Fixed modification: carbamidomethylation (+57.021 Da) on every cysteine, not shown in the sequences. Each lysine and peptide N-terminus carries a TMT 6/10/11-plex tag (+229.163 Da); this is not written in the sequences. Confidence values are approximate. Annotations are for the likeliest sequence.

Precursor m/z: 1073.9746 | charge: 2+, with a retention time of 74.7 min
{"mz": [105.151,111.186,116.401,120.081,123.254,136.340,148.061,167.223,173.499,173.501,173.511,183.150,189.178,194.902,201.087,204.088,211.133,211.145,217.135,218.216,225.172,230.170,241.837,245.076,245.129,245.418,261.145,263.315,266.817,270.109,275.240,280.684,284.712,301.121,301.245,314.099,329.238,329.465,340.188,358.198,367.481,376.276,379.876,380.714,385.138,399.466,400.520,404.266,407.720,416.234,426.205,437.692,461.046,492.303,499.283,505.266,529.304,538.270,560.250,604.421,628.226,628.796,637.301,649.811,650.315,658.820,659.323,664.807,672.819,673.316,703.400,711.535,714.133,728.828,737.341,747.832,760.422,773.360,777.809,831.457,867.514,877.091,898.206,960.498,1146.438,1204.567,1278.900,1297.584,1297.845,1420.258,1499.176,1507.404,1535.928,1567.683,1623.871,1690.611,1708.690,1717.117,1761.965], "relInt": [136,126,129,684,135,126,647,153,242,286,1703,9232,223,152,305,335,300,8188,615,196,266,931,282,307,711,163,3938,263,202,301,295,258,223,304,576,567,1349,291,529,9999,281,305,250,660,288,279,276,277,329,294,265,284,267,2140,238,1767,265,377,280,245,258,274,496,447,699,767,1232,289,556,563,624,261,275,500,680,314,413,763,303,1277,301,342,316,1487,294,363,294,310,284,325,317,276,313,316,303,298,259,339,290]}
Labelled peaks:
148.061	y1
261.145	y2
358.198	y3
505.266	y4
329.238	b1
492.303	b2
703.400	b4
760.422	b5
831.457	b6
960.498	b7
1204.567	b9
340.188	y3-H2O
301.245	a1
120.081	immonium F
230.170	whole tag
Call: VYPNGAEDES[+79.9663]AEAFPLE (0.99)
Formula: C89[13C]4H137N19[15N]O36P | Mass error: -0.0 ppm | Cleavages seen: 11 of 16 | Observed mass: 2145.935 Da | Specificity: one end was not made by the enzyme | Order taken from the database: P3-N4, D8-E9, S10-A13

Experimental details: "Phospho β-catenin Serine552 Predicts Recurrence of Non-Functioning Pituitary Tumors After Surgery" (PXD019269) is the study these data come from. Sampled organism(s): Homo sapiens. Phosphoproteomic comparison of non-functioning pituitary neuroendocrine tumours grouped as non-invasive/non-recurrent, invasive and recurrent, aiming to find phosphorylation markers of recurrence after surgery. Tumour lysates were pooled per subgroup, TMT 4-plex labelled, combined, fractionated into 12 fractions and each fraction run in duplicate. Experimental condition: material: pituitary tumour tissue; clinical group: non-functioning pituitary tumour; extract: TiO2 phosphopeptide enrichment; tmt channels: non-invasive/non-recurrent (126), invasive (127, 129), recurrent (130); fraction: bRPLC fraction 6. Peptides were generated by digestion with trypsin. The peptide ions were fragmented by HCD; the mass spectrometer was LTQ Orbitrap.